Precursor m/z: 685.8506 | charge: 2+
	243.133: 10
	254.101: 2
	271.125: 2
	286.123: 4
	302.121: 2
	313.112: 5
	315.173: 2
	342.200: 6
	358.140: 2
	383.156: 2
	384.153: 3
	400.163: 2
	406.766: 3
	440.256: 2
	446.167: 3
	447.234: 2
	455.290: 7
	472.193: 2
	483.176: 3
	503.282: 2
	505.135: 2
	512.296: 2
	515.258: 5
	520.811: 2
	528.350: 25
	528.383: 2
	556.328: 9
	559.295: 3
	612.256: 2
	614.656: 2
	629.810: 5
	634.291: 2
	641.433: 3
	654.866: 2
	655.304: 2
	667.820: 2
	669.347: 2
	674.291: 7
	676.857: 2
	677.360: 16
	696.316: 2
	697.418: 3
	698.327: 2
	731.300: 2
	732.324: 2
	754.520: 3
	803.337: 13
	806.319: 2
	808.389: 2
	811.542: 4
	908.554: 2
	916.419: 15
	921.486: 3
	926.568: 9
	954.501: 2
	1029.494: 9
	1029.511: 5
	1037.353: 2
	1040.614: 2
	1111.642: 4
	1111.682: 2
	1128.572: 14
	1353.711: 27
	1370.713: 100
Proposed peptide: IQ[+0.9840]VILEC[+57.0215]TEHK [firm]
Calculated monoisotopic mass: 1369.6912 Da; Intensity explained: 22%; Bond coverage: 5 of 10; Neutral mass: 1369.687 Da; Order not fixed by the main ion series: I1-Q2, C7-K11
Marked peaks:
916.419	y7
1128.572	y9
803.337	y6
243.133	b2
455.290	b4
674.291	y5
342.200	b3
1029.511	y8
515.258	y8(2+)
697.418	b6
676.857	p-H2O(2+)

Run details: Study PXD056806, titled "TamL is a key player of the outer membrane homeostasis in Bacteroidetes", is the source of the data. Species of origin: Flavobacterium johnsoniae. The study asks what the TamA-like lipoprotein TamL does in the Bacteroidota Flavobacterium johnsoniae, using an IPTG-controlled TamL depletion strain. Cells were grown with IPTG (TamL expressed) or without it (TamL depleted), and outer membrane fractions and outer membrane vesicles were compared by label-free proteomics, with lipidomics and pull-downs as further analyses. Sample conditions: medium: CYE medium. Peptides were generated by digestion with trypsin. The instrument in this experiment was timsTOF Pro.